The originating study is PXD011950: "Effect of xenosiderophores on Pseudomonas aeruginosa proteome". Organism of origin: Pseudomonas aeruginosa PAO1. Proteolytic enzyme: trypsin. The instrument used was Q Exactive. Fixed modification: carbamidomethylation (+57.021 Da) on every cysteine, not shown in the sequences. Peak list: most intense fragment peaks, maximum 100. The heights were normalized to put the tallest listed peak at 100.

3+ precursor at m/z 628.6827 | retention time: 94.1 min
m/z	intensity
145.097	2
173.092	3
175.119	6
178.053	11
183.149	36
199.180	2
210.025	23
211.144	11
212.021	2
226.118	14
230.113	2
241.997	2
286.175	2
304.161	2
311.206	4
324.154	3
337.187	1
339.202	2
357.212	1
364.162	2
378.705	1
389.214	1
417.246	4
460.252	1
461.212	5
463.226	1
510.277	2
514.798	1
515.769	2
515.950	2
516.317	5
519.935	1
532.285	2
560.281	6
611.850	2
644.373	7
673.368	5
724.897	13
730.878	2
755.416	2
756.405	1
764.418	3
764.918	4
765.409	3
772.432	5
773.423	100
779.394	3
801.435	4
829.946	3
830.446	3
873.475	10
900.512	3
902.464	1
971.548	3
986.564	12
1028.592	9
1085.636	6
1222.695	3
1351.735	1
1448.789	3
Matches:
1. GAPLPPEHVLTQQVLER 0.99
Monoisotopic mass: 1883.0265 Da
Error: -0.1 ppm
Explained intensity: 73%
Bond coverage: 14 of 16
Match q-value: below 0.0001
Protein: Chaperone SurA (surA, Q9I5U3)
Location: 49-65
Peak assignments: 175.119 is y1, 183.149 is internal-PL-CO, 211.144 is internal-PL, 226.118 is b3, 230.113 is internal-TQ, 304.161 is y2, 311.206 is a4, 324.154 is internal-PPE, 339.202 is b4, 364.162 is internal-PEH, 417.246 is y3, 461.212 is internal-PPEH, 516.317 is y4, 560.281 is internal-PPEHV, 611.850 is y10(2+), 644.373 is y5, 673.368 is internal-PPEHVL, 724.897 is y12(2+), 764.418 is y13-H2O(2+), 764.918 is y13-NH3(2+), 772.432 is y6, 773.423 is y13(2+), 873.475 is y7, 986.564 is y8, 1085.636 is y9, 1222.695 is y10, 1351.735 is y11, 1448.789 is y12